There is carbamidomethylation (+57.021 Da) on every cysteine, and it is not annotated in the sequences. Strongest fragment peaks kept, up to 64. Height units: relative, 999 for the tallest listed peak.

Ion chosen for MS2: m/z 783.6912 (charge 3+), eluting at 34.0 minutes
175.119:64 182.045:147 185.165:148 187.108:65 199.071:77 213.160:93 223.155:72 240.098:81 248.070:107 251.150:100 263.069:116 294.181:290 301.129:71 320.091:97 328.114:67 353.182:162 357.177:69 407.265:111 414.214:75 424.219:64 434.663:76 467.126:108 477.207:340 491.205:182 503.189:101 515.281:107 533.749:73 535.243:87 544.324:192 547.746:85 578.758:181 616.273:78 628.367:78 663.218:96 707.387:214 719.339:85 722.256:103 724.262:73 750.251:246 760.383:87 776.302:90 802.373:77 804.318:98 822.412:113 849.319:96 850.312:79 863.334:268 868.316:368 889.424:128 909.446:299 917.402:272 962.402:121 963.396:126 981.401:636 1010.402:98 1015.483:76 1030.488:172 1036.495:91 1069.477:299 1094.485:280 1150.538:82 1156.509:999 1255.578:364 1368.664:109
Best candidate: DM[Oxidation]GM[Oxidation]KESGILVSCSDYHIFK
Chance of being right: 99%
Modified residues: oxidation on M2 and oxidation on M4
Chemical formula: C100H157N25O34S3
Mass error: +1.3 ppm
Bond coverage: 15 of 19
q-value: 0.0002
Order taken from the database: D1-M2, K5-E6, S7-G8, F19-K20
Peak annotations: 1156.509 [y9] | 981.401 [b9] | 868.316 [b8] | 1255.578 [y10] | 909.446 [y7] | 1069.477 [y8] | 294.181 [y2] | 1094.485 [b10] | 917.402 [b9-CH4SO] | 707.387 [y5] | 544.324 [y4] | 491.205 [b9^2+] | 578.758 [y9^2+] | 1030.488 [b10-CH4SO] | 185.165 [internal LV-CO] | 963.396 [b9-H2O] | 263.069 [b2] | 822.412 [y6] | 407.265 [y3] | 1368.664 [y11] | 467.126 [b4] | 248.070 [internal SC] | 503.189 [internal SDYH] | 251.150 [internal HI] | 804.318 [b8-CH4SO] | 320.091 [b3] | 213.160 [internal LV] | 535.243 [y8^2+] | 547.746 [b10^2+] | 850.312 [b8-H2O] | 199.071 [b2-CH4SO] | 1015.483 [y17^2+] | 434.663 [b8^2+] | 414.214 [internal YHI] | 724.262 [b6] | 223.155 [internal HI-CO] | 301.129 [internal YH] | 187.108 [internal VS]

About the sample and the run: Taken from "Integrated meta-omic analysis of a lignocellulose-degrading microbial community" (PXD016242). The sample: organism: SEM1b microbial consortium (Ruminiclostridium thermocellum, Coprothermobacter proteolyticus, Methanothermobacter thermautotrophicus and others); material: cells from culture; medium: spruce cellulose medium; time: 23 h. The digesting enzyme was trypsin. Instrument used: Q Exactive. Fragmentation used: HCD.